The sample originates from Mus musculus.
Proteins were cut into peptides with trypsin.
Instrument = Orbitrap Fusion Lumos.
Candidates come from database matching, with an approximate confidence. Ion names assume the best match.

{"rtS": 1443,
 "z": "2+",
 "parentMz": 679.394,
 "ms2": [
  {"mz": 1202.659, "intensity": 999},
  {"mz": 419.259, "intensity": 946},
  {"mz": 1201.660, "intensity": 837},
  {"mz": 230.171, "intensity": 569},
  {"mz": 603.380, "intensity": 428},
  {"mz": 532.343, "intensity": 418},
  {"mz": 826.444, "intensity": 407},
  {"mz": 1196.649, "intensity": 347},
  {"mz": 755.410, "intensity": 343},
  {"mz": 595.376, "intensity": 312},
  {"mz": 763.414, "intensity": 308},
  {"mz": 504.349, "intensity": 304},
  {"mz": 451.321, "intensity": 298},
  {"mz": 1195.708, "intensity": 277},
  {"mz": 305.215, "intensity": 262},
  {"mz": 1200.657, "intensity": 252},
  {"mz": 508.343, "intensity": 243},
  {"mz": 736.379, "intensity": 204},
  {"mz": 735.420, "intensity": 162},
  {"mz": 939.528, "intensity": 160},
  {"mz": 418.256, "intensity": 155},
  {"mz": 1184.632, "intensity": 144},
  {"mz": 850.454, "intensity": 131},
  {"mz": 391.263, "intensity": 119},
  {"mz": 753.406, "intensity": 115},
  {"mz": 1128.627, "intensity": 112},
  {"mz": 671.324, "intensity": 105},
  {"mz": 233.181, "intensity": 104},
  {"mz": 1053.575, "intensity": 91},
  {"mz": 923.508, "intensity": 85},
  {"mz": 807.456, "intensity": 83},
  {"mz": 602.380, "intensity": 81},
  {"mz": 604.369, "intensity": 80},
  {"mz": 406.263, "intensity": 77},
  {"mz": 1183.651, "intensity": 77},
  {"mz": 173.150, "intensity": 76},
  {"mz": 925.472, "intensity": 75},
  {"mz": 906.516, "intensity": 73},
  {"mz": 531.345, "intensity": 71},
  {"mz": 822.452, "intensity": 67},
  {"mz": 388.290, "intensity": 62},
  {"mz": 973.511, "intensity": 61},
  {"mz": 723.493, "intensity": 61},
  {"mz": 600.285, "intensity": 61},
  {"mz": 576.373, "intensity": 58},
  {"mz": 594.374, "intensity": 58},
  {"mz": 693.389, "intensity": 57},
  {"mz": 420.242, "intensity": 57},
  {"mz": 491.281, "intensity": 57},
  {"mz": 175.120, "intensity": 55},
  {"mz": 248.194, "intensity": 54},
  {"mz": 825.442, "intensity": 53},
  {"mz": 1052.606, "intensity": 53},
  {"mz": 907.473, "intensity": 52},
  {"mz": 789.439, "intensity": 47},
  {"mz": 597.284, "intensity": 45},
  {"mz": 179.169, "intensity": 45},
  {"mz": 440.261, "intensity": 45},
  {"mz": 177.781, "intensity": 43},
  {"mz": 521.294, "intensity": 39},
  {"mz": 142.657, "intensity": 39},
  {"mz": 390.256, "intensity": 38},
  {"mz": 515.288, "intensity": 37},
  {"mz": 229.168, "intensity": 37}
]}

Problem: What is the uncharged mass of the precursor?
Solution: 1356.773 Da, where the mass equals 2 times (m/z − 1.00728).

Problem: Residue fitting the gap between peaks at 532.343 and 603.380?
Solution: The peaks are 71.037 apart, matching alanine (A) with residue mass 71.037.

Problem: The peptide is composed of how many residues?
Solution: A total of 7 residues.

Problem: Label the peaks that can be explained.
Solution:
- y1 +K[+304.2071], 451.321
- y2 +G, 508.343
- y3 +S, 595.376
- y4 +C[+57.0215], 755.410
- y5 +A, 826.444
- y6 +I, 939.528
- b1 +[+304.2071]-N, 419.259
- b2 +I, 532.343
- b3 +A, 603.380
- b4 +C[+57.0215], 763.414
- b6 +SG, 907.473
- a1, 391.263
- a2, 504.349
- a4, 735.420
- intact tag, 305.215

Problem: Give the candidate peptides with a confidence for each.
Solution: [+304.2071]-NIAC[+57.0215]SGK[+304.2071]
Est. probability: 99%